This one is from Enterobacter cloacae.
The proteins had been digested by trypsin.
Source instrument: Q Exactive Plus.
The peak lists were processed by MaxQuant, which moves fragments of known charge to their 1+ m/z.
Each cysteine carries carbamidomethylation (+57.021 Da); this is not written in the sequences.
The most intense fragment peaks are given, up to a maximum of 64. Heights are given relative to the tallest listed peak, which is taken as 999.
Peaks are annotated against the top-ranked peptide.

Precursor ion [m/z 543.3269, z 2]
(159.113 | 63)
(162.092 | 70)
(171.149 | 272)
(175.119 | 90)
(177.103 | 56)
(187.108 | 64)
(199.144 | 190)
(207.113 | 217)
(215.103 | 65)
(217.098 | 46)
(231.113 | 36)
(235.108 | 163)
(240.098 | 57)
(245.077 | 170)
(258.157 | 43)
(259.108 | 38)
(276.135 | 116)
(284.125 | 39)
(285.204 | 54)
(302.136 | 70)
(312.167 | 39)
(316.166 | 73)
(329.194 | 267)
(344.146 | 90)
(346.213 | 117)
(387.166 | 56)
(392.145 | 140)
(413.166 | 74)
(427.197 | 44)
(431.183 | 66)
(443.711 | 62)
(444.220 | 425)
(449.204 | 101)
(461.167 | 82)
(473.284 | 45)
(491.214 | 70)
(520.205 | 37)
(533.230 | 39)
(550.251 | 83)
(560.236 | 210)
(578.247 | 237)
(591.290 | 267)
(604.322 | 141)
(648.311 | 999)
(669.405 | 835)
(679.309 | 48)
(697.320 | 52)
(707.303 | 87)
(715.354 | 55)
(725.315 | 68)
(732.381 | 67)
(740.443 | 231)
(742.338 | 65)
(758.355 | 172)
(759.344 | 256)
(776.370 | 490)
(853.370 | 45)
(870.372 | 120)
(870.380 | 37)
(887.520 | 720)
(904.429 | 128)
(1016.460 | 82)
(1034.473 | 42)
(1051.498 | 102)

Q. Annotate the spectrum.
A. 175.12 (y1 +R); 473.28 (y4 +NLA); 669.41 (y6 +PV); 740.44 (y7 +A); 199.14 (b2 +VV); 346.21 (b3 +F); 171.15 (a2); 316.17 (int FAP)

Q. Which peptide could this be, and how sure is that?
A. VVFAPVNLAR
Est. probability: 99%